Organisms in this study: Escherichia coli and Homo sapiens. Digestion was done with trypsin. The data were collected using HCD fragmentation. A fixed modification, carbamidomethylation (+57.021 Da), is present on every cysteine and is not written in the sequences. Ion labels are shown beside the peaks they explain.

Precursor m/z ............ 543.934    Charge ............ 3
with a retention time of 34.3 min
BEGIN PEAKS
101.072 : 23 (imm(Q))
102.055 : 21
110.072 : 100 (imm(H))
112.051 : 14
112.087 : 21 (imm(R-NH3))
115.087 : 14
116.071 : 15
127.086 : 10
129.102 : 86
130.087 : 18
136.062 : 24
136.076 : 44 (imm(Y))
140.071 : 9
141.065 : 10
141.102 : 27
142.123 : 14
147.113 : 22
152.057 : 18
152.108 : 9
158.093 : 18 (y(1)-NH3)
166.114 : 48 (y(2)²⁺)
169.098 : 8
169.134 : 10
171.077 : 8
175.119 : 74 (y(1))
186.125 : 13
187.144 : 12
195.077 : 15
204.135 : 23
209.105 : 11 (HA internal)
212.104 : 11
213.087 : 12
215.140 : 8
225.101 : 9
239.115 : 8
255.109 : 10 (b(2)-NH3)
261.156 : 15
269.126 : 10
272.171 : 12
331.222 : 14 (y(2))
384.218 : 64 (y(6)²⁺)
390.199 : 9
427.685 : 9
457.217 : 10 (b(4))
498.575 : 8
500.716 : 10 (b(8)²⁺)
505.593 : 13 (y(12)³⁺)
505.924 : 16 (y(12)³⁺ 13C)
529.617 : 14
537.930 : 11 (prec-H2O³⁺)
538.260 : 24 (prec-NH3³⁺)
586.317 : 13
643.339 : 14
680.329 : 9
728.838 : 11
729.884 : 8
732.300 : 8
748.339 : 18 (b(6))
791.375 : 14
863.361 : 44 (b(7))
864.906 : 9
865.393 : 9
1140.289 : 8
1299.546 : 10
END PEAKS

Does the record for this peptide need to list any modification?
No reportable modification.

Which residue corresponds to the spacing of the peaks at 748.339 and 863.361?
The two peaks differ by 115.022; this matches aspartate (D), residue mass 115.027.

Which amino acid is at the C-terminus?
R, arginine.

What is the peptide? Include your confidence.
DRGQYQDHAIDRR - 99%